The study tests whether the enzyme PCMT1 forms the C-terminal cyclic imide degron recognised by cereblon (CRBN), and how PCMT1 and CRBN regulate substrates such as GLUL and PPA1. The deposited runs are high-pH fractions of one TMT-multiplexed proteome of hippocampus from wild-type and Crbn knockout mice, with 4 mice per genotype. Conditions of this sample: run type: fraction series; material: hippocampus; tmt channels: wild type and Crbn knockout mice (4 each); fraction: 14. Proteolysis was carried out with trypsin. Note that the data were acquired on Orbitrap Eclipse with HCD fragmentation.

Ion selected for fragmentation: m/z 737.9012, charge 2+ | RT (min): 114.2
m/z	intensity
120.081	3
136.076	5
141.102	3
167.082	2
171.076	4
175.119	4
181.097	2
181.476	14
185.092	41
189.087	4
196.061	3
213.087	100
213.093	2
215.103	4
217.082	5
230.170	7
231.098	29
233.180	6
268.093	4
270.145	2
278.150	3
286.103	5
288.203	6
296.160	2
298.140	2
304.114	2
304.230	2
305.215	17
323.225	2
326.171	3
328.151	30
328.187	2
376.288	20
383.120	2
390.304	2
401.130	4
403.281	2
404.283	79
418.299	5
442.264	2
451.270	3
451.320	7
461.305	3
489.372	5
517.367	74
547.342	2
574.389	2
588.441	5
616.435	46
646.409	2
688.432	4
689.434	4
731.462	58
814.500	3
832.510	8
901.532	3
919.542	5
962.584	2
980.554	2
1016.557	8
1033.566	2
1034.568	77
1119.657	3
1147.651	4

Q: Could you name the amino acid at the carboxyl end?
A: Proline, i.e. P.

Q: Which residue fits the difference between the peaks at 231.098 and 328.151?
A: The distance between the peaks is 97.053, which fits the residue mass of proline (P), 97.053.

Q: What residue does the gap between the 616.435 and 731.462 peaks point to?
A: Peak-to-peak difference 115.027; matches aspartate (D), residue mass 115.027.

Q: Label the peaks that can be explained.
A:
int TS-H2O	171.076
int TS	189.087
y2-H2O+	213.087
int VD	215.103
int DT	217.082
y2+	231.098
int DTS-H2O	286.103
int DTS	304.114
cleaved tag	305.215
int DLP	326.171
y3+	328.151
int IVD	328.187
a1+	376.288
b1+	404.283
a2+	489.372
b2+	517.367
a3+	588.441
b3+	616.435
b4+	731.462
b5-H2O+	814.500
b5+	832.510
b6-H2O+	901.532
b6+	919.542
b7-H2O+	1016.557
b7+	1034.568
a8+	1119.657
b8+	1147.651

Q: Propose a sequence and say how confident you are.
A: (tmtpro)-VIVDTSDLPDP, almost certain, 99%

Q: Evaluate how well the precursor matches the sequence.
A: The computed m/z is 737.9016; the error is therefore -0.6 ppm.

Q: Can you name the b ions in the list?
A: b1, b2, b3, b4, b5, b6, b7 and b8.

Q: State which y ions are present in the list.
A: y2 and y3.